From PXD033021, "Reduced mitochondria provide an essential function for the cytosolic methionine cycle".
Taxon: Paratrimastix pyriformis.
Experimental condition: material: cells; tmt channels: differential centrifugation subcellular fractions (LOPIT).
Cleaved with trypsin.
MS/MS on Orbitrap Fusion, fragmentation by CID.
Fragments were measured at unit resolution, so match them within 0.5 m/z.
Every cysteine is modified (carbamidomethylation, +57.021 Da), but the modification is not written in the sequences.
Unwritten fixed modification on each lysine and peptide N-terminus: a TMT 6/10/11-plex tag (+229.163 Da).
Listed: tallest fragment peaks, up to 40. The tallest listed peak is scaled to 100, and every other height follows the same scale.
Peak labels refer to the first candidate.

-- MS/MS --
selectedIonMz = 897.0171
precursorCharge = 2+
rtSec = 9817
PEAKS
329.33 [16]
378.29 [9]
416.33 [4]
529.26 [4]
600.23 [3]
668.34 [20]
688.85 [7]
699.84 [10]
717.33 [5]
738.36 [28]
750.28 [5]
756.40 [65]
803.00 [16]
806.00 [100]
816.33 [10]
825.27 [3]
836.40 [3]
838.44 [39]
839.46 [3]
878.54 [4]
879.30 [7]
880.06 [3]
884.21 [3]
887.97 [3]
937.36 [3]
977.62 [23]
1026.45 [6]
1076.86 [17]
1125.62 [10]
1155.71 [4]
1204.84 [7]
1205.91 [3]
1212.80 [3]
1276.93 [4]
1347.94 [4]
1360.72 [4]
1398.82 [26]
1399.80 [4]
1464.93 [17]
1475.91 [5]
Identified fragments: y7 at 717.33; y8 at 816.33; y11 at 1125.62; y14 at 1464.93; b1 at 329.33; b4 at 668.34; b6 at 878.54; b7 at 977.62; b8 at 1076.86; b9 at 1204.84; b12 at 1475.91; prec-H2O++ at 887.97; b9 iso1 at 1205.91
Interpretation: VPEIPLVVQDGVEAV
Conf.: almost certain
Elemental formula: C79[13C]4H138N17[15N]O25 | Calculated mass: 1792.0185 Da | Error: +0.6 ppm | Backbone bonds with an ion: 7 of 14 | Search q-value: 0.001 | Protein match: 60S ribosomal protein L4-B (PAPYR_3199, A0ABQ8UQ40) | Residues: 733-747 | Precursor neutral mass: 1792.020 Da | Stretches of unproven order: P2-I4, P5-L6, D10-V12, E13-V15